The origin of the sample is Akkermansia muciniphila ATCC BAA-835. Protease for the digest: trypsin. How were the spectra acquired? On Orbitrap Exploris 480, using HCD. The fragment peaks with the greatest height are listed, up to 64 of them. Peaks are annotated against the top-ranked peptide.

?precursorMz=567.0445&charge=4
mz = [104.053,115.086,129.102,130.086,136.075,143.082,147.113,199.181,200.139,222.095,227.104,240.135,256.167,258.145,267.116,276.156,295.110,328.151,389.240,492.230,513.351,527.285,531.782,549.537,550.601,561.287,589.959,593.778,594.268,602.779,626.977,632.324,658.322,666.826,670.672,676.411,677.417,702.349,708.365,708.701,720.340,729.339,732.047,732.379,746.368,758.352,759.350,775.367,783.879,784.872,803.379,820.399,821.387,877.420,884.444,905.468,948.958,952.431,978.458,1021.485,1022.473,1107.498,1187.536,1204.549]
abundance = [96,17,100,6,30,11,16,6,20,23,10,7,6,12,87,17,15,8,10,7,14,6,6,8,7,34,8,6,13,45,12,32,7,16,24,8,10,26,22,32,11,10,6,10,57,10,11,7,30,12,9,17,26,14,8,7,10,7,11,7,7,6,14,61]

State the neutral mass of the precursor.
Using (m/z − 1.00728) × 4, the mass is 2264.149 Da.

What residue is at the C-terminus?
K (lysine).

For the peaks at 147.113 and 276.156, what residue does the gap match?
Spacing 129.043 -> glutamate (E), residue mass 129.043.

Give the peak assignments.
115.086,a2
129.102,y1-H2O
130.086,y1-NH3
136.075,imm(Y)
143.082,b2
147.113,y1
256.167,b3
258.145,y2-H2O
276.156,y2
492.230,y4
589.959,y15+++
670.672,y17+++
708.365,y18+++
708.701,y18+++ M+1
720.340,y6
732.047,y19+++
732.379,y19+++ M+1
820.399,y14++
884.444,y15++
905.468,y8
948.958,y16++

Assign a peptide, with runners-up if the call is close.
1) AALLEKYDVNKDGKLDSEEK (99%)